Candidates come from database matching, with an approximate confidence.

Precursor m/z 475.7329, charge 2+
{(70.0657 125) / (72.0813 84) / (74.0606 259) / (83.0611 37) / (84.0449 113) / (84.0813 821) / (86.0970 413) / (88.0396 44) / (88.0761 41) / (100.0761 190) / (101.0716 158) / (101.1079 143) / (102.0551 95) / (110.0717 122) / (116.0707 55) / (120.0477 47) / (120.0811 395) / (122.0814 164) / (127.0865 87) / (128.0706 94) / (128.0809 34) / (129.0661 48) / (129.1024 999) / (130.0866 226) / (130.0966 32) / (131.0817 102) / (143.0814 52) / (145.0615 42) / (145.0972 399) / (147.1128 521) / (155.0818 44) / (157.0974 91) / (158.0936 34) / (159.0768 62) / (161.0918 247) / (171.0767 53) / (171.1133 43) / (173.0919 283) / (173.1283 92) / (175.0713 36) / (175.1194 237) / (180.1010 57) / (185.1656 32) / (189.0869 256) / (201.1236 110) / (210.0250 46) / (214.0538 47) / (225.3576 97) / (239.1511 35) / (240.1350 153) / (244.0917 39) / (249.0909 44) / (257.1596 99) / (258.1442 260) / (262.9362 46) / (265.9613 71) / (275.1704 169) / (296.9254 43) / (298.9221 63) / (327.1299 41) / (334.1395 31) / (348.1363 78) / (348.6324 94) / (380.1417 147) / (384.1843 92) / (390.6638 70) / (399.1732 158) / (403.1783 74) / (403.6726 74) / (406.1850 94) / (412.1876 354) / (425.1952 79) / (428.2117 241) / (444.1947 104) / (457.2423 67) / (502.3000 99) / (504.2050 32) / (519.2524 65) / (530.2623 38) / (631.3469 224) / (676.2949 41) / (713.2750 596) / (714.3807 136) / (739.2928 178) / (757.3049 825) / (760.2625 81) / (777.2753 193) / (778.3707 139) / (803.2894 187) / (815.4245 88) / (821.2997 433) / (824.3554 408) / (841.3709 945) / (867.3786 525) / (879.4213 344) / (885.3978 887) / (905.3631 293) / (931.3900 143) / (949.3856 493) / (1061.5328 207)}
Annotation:
74.0606 immonium T
84.0449 immonium E-H2O
84.0813 immonium K-NH3
86.0970 immonium L/I
101.0716 immonium Q
101.1079 immonium K
102.0551 immonium E
129.1024 y1-H2O
130.0866 y1-NH3
145.0972 a2
147.1128 y1
155.0818 b2-H2O
173.0919 b2
257.1596 y2-H2O
258.1442 y2-NH3
275.1704 y2
502.3000 y4
631.3469 y5
676.2949 b6
714.3807 y6-CH4SO
778.3707 y6
815.4245 y7-CH4SO
879.4213 y7
Hits:
  ATM[Oxidation]ENIQK: firm, 99%
Modifications: oxidation on M3 | Intensity explained: 33% | Bond coverage: 6 of 7 | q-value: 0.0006 | Source protein: Signal recognition particle subunit SRP54 (SRP54, P20424) | Protein positions: 326-333 | Organism: Saccharomyces cerevisiae | Measured neutral mass: 949.451 Da | Order taken from the database: N5-I6

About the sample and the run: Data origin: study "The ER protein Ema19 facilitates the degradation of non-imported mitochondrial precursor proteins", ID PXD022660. The study covers Chlamydomonas reinhardtii and Saccharomyces cerevisiae. The sample: material: cell lysate; medium: full medium with 2% glucose; extract: GFP-Trap co-immunoprecipitation, on-bead tryptic digest. Proteins were digested with trypsin. Spectrometer: Q Exactive HF. These are deconvoluted peaks, so an ion of higher charge, the precursor included, can appear at its 1+ m/z.